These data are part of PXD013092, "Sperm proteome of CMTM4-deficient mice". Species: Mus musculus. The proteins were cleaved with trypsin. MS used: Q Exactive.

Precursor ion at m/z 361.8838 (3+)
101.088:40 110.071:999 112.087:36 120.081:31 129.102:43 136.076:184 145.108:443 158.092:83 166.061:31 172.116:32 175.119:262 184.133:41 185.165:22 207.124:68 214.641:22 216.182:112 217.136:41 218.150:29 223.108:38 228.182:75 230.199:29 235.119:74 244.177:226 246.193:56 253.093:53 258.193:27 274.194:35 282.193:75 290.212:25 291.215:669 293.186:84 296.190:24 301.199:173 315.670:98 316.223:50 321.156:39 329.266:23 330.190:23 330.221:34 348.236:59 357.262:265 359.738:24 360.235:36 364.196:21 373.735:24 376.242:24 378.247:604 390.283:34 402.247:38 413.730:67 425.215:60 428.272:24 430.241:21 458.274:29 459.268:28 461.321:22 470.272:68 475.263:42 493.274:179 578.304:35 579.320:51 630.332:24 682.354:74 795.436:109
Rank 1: [+144.1021]-VLPHDSK[+144.1021]
Confidence: 99%
Close rivals: none in contention
PTMs: an iTRAQ 4-plex tag on the N-terminus and an iTRAQ 4-plex tag on K7; Molecular formula: C43[13C]6H82N12[15N]2O13; Observed mass: 1082.630 Da
Peak assignments: 110.071 imm H | 145.108 intact tag | 207.124 internal PH-CO | 216.182 a1 | 235.119 internal PH | 244.177 b1 | 253.093 internal HD | 291.215 y1 | 296.190 b4++ | 315.670 y4++ | 329.266 a2 | 357.262 b2 | 360.235 y2-H2O | 364.196 y5++ | 378.247 y2 | 475.263 y3-H2O | 493.274 y3 | 630.332 y4